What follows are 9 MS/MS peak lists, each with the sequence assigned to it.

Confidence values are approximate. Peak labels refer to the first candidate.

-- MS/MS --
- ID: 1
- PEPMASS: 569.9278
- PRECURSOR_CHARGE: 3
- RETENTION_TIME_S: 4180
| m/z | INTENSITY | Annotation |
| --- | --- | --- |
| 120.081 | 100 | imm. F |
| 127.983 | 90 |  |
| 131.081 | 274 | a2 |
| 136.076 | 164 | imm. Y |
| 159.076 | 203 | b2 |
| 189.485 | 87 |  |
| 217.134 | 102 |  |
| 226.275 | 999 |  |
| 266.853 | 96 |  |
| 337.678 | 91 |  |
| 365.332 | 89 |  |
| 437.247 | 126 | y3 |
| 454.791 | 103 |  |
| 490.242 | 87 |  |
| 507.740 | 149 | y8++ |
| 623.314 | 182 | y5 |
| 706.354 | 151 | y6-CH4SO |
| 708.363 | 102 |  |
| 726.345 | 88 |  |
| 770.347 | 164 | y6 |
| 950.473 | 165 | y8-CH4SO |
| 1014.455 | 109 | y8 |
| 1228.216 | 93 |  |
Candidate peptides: {"SAVTM(ox)TSPFM(ox)DAYVR": 0.90}
Molecular formula: C73H114N18O25S2; Error: -1.7 ppm; Matched intensity: 47%; Backbone bonds with an ion: 5 of 14

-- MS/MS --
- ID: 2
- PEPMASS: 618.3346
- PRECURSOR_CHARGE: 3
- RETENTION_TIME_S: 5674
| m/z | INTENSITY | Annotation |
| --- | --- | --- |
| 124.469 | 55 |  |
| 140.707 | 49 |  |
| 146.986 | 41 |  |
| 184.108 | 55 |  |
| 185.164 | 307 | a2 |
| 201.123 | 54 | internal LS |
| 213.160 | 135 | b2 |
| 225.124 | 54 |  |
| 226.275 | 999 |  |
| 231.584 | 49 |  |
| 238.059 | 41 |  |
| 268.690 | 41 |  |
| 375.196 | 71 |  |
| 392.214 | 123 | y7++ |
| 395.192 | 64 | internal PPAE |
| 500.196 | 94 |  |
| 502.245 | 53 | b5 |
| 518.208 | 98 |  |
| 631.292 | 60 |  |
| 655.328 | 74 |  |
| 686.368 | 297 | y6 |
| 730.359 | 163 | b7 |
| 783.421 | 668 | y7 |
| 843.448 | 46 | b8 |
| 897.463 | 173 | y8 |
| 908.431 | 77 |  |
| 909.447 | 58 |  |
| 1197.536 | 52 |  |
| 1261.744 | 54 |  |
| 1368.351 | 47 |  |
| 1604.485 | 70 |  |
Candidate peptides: {"VLSSDIDLLNPPAELEK": 0.90}
Molecular formula: C82H137N19O29; Error: -0.5 ppm; Matched intensity: 49%; Backbone bonds with an ion: 7 of 16

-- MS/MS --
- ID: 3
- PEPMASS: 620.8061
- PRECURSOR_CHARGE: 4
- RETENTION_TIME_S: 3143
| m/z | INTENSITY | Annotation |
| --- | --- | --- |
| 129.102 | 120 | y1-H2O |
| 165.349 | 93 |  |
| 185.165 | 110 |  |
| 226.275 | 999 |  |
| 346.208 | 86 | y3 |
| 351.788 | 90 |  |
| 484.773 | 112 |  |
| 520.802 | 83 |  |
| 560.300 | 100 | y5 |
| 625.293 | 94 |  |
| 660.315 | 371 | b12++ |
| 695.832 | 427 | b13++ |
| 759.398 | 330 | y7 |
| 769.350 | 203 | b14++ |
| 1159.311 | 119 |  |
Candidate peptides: {"VKADRDESSPYAAM(ox)LAAQDVAQK": 0.90}
Molecular formula: C104H170N30O38S; Error: -2.4 ppm; Matched intensity: 49%; Backbone bonds with an ion: 6 of 22

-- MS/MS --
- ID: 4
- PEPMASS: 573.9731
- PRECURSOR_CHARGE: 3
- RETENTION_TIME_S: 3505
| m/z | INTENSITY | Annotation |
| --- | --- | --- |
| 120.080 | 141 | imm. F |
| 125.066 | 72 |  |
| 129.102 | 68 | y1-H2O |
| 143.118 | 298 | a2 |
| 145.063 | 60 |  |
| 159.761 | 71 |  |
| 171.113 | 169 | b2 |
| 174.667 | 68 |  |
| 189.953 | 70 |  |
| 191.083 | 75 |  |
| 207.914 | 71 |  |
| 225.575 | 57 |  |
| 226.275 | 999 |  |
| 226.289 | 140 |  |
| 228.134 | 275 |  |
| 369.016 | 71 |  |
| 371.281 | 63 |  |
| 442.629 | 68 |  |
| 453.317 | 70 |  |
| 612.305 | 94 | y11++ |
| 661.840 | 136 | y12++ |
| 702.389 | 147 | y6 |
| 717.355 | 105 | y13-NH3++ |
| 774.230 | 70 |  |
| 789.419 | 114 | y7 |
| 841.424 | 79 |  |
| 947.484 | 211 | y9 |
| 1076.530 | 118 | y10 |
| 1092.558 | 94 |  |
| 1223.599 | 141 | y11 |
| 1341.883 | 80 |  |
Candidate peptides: {"AVVQVFEGTSGIDNRK": 0.90}
Molecular formula: C74H122N22O25; Error: +1.3 ppm; Matched intensity: 41%; Backbone bonds with an ion: 7 of 15

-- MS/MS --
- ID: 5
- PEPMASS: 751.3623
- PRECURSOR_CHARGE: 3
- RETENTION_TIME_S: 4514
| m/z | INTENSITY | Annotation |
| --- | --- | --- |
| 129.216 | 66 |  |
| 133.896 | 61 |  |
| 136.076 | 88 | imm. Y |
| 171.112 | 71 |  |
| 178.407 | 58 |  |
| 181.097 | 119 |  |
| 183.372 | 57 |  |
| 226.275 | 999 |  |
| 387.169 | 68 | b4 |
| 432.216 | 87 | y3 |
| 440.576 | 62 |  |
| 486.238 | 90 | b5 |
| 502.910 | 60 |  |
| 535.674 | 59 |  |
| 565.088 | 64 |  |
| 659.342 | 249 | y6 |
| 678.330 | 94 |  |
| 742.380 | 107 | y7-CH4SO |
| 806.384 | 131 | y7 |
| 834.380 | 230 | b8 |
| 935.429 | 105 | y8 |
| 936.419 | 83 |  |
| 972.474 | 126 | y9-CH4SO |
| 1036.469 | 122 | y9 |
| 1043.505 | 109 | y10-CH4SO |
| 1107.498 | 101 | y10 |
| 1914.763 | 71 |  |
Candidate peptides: {"MPSAVGYQPTLATEM(ox)GGLQER": 0.90}
Molecular formula: C95H154N26O33S2; Error: +1.7 ppm; Matched intensity: 46%; Backbone bonds with an ion: 9 of 20

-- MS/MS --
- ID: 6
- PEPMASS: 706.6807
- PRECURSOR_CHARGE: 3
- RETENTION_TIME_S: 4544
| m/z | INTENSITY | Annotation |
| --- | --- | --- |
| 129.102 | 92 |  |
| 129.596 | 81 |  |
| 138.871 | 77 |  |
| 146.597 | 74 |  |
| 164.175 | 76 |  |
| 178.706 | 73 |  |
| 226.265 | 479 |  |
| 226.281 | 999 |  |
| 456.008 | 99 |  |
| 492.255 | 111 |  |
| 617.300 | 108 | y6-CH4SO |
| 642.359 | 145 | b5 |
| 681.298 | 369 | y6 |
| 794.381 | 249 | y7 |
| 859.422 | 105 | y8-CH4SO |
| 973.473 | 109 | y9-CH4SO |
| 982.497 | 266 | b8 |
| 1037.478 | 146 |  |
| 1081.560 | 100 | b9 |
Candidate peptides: {"KVWLDPNEVNEISM(ox)ANSR": 0.90}
Molecular formula: C90H144N26O31S; Error: -0.4 ppm; Matched intensity: 39%; Backbone bonds with an ion: 5 of 17

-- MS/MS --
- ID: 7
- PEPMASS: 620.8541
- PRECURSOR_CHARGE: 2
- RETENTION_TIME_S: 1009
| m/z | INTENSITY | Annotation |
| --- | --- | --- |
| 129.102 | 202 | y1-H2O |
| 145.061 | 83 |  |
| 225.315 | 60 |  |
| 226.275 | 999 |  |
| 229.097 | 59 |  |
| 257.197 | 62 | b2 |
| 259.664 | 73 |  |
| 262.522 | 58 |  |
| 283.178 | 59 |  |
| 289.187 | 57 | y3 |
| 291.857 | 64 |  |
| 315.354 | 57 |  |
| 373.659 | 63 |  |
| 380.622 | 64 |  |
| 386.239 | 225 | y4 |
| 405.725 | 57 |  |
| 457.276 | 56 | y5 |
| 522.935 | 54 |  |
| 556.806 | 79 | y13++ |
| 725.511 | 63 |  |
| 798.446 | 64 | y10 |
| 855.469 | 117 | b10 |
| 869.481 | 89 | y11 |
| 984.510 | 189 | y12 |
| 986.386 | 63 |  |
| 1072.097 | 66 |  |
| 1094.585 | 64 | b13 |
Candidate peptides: {"KKDAGAAAAAPAAK": 0.99}
Molecular formula: C53H93N17O17; Error: +0.1 ppm; Matched intensity: 38%; Backbone bonds with an ion: 8 of 13

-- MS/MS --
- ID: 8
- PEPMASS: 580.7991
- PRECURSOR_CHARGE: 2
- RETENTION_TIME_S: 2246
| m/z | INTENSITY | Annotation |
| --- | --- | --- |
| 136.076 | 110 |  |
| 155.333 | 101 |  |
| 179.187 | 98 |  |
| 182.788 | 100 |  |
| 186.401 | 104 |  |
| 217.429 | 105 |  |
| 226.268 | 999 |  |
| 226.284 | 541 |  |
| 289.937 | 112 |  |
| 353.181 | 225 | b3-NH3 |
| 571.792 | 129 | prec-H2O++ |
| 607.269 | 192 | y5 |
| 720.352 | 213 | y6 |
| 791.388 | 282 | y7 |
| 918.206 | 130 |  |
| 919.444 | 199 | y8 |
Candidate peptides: {"QLQALSSEER": 0.90}
Molecular formula: C47H81N15O19; Error: +0.3 ppm; Matched intensity: 34%; Backbone bonds with an ion: 4 of 9

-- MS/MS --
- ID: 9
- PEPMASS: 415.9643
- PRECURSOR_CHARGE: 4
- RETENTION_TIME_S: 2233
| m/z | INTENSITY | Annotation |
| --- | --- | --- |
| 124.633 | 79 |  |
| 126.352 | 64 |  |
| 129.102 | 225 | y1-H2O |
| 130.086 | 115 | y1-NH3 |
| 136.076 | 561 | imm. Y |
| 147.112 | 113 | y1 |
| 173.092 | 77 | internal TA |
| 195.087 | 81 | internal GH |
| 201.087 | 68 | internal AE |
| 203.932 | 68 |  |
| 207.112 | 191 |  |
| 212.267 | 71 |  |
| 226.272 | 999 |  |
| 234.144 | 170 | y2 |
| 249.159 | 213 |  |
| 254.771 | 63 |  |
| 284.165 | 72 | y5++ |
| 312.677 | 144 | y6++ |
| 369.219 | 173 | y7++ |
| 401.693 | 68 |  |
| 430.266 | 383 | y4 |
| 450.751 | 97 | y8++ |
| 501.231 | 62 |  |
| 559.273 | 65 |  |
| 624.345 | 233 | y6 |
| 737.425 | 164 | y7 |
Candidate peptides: {"MKETAEAYLGHPVSK": 0.99}
Molecular formula: C73H117N19O23S; Error: -0.6 ppm; Matched intensity: 58%; Backbone bonds with an ion: 7 of 14

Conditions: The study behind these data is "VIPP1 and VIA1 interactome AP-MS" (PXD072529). The study covers Synechocystis sp. PCC 6803 and Chlamydomonas reinhardtii. The sample: extract: co-immunoprecipitation eluate, in-gel trypsin digest. Digestion protease: trypsin. Fragmentation mode: HCD.